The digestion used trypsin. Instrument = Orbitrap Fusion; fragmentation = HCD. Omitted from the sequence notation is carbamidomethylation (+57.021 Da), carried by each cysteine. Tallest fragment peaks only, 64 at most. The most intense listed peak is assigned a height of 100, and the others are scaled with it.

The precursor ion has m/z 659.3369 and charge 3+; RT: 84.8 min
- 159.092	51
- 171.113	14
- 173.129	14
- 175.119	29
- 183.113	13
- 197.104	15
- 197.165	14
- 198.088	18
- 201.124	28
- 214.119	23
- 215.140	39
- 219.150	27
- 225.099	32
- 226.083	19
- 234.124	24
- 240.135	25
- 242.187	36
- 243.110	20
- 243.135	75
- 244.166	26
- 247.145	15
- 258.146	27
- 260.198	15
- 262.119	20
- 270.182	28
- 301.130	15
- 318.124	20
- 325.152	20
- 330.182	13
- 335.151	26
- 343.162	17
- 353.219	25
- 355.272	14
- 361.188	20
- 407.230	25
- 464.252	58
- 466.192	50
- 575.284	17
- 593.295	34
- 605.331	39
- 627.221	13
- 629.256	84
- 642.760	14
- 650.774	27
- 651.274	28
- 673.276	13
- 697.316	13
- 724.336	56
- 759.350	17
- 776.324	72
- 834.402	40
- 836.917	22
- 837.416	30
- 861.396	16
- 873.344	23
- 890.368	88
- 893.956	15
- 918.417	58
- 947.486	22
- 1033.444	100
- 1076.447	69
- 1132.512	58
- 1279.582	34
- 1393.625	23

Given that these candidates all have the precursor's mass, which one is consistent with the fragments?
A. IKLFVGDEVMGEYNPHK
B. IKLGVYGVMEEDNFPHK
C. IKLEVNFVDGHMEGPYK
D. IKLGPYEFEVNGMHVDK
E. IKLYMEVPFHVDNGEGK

Candidate C, IKLEVNFVDGHMEGPYK. b and y ions matched in the spectrum: 2 for A, 2 for B, 13 for C, 2 for D and 2 for E.

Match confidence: near certain
Fragment assignments: b2 242.187; int(EVN-H2O) 325.152; int(EVN) 343.162; b3 355.272; int(VNF) 361.188; y3 407.230; y4 464.252; y5-H2O 575.284; y5 593.295; y12^2 697.316; y6 724.336; y7 861.396; y8 918.417; y9 1033.444; y10 1132.512; y11 1279.582; y12 1393.625
Likely interfering peptide: QNWNFYMCR (2+), giving y1 175.119; b2 243.110; y2 335.151; y3 466.192; y4 629.256; y5 776.324; y6 890.368; y7 1076.447